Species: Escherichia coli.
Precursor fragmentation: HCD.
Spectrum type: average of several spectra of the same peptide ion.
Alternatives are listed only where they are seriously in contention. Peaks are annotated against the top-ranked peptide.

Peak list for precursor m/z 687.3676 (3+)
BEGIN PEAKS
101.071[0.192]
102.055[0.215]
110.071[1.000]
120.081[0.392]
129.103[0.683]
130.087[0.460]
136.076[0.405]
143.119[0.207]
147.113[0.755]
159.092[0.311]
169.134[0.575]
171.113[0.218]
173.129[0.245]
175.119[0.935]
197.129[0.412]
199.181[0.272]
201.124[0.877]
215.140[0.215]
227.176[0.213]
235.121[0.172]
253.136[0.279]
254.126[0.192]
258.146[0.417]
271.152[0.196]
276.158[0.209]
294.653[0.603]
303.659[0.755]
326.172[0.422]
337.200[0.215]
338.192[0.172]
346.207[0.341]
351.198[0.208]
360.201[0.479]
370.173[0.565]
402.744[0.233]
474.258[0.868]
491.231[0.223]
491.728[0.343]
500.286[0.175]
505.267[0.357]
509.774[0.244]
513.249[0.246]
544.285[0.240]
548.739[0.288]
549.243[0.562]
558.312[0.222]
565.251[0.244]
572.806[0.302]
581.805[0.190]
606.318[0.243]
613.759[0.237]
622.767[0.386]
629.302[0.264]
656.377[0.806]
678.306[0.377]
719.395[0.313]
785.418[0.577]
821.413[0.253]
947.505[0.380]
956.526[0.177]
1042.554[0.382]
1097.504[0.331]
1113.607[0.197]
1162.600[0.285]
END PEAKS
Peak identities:
102.055,immonium E
110.071,immonium H
136.076,b2^2
143.119,internal GL-CO
171.113,internal GL
175.119,y1
197.129,internal TL-H2O
199.181,internal LI-CO
215.140,internal TL
227.176,internal LI
235.121,internal PH
253.136,b4^2
254.126,b2-NH3
258.146,internal SGL
271.152,b2
294.653,b5-H2O^2
303.659,b5^2
326.172,internal LPD
351.198,b6-H2O^2
360.201,b6^2
370.173,y3-NH3
474.258,b8^2
500.286,y4
505.267,b4
509.774,b9^2
544.285,b10-H2O^2
572.806,b11-H2O^2
581.805,b11^2
606.318,b5
656.377,y6
719.395,b6
785.418,y7
947.505,b8
1042.554,y10
1113.607,y11
1162.600,b11
Sequences that fit: {"NRPHTLIDASGLEVGLPDR": 0.99}
Mods: none
Calculated monoisotopic mass: 2059.0811 Da
Matched intensity: 59%